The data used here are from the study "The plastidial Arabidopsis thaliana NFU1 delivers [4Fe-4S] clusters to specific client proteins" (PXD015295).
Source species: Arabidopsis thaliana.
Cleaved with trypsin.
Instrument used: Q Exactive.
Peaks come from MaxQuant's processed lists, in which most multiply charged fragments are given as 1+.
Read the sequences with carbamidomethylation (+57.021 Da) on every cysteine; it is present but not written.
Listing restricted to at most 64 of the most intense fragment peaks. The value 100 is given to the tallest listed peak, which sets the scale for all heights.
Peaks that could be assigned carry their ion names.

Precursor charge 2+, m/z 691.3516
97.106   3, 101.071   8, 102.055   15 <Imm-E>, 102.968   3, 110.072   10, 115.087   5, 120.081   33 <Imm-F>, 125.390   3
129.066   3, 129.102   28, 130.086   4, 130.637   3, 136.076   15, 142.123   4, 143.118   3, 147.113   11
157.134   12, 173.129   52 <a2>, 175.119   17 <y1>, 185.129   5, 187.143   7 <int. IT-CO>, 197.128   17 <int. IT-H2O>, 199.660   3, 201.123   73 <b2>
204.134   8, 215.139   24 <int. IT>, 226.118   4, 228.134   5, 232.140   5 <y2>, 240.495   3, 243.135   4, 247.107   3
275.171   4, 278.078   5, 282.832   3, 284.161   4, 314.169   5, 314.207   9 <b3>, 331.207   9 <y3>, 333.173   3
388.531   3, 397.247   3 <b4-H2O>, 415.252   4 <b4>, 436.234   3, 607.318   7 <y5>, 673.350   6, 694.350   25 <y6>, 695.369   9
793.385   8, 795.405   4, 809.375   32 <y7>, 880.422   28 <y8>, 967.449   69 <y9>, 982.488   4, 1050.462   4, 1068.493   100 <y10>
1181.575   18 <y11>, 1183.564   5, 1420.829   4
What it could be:
1. SLITSADSFEVGR - 99%
Modified residues: none
Cleavages seen: 10 of 12
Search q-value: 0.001
Precursor neutral mass: 1380.689 Da
Stretches of unproven order: S1-L2, F9-E10